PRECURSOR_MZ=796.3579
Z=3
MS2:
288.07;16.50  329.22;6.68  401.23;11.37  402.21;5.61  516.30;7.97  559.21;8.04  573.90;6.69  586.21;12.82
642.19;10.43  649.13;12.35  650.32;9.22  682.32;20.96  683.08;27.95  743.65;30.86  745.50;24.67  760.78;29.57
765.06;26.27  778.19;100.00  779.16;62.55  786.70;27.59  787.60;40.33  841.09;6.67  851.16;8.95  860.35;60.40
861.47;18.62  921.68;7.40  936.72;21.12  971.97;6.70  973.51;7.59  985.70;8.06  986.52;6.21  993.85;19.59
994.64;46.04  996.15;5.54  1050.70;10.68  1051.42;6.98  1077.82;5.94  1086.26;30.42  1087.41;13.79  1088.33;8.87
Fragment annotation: 329.22: y3+ +GPR, 559.21: y5+ +N[+0.9840]D, 745.50: y7+ +AD, 860.35: y8+ +D, 973.51: y9+ +I, 851.16: y16++, 936.72: y18++ +GN, 993.85: y19++ +D, 1050.70: y20++ +I, 1086.26: y21++ +A, 288.07: b3+ +SEA, 401.23: b4+ +I, 516.30: b5+ +D, 586.21: b12++, 861.47: y8+ M+1
Likeliest peptide: SEAIDGNGEIKGENIDADN[+0.9840]DGPR
Reliability: 0.95
Alternatives: nothing close
Modified residues: deamidation on N19; Formula: C95H151N29O43; Precursor error: -0.1 ppm; Bonds covered: 11 of 22; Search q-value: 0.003; From protein: Transcription regulatory protein SNF2 (SNF2, P22082); Protein positions: 1395-1417; Species: Saccharomyces cerevisiae; Observed mass: 2386.052 Da

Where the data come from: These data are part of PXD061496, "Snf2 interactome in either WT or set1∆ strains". The sample analysed here came from Saccharomyces cerevisiae. Conditions of this sample: material: Snf2-GFP affinity purification; extract: GFP nanobody pull-down, in-gel trypsin digest. Proteins were proteolysed with trypsin. Spectrometer: Orbitrap Fusion. The fragment scans are low resolution (about ±0.5 m/z).